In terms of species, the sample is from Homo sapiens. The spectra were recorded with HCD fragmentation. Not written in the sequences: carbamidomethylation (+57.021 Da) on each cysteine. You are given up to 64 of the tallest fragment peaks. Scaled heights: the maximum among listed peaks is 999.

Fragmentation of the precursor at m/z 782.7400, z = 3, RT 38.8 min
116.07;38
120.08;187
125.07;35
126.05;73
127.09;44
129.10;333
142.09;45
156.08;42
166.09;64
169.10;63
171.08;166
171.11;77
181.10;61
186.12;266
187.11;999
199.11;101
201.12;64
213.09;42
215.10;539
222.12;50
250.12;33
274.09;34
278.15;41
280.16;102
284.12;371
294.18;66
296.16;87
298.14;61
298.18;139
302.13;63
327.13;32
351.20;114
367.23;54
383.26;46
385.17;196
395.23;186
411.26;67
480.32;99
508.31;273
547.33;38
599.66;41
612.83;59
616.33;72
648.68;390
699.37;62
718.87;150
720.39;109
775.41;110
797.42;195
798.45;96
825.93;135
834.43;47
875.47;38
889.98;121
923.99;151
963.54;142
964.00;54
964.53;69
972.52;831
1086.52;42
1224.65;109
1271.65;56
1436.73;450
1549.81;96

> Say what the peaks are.
166.09: y1 +F; 294.18: y2 +K; 351.20: y3 +G; 963.54: y8; 1224.65: y10 +NF; 612.83: y10++; 1436.73: y12 +PD; 718.87: y12++; 1549.81: y13 +L; 775.41: y13++; 875.47: y15++ +TV; 923.99: y16++ +P; 972.52: y17++ +P; 215.10: b2 +DV; 302.13: b3 +S; 964.00: y17-NH3++; 284.12: b3-H2O; 385.17: b4-H2O; 187.11: a2; 171.11: int. TP-CO; 181.10: int. TP-H2O; 186.12: int. GK; 199.11: int. TP; 201.12: int. TV; 213.09: int. PD; 278.15: int. TPP-H2O; 280.16: int. PTV-H2O; 296.16: int. TPP; 298.18: int. PTV; 327.13: int. PDN; 395.23: int. PPTV; 411.26: int. PTVL; 508.31: int. PPTVL; 120.08: F immonium

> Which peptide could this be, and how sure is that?
1. DVSTPPTVLPDNFPRYPVGKF - 0.98

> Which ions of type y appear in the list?
y1, y2, y3, y8, y10, y12, y13, y15, y16 and y17.

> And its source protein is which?
Insulin-like growth factor 2 (IGF2, P01344), residues 93 to 113.

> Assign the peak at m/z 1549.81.
The peak at m/z 1549.81 is assigned to y13, which represents the last 13 residues (LPDNFPRYPVGKF), charge 1+.

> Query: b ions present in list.
b2 and b3.